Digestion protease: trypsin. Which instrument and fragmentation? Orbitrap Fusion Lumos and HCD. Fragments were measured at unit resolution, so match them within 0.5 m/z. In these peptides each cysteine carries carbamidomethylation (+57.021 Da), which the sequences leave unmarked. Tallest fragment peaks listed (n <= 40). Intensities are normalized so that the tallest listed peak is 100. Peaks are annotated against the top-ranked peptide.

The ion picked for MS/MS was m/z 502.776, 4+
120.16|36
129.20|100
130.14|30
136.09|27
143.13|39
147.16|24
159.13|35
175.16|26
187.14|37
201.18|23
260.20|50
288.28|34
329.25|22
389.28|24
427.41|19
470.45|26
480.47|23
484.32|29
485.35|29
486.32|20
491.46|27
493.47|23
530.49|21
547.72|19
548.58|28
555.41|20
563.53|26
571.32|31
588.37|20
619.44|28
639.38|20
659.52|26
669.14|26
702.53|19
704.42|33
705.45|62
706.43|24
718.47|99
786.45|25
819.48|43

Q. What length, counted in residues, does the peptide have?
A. Residues: 17.

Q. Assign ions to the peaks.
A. 175.16 -> y1, 288.28 -> y2, 427.41 -> y7++, 484.32 -> y12+++, 491.46 -> y8++, 530.49 -> y4, 547.72 -> y9++, 659.52 -> y5, 669.14 -> y11++

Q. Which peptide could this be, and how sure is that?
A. TKEEALEILKGHEQNIR
Confidence in the match: firm, 99%

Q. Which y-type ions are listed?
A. y1, y2, y4, y5, y7, y8, y9, y11 and y12.

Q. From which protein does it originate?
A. Peptidyl-prolyl cis-trans isomerase (A0A913Y6X7), residues 65 to 81.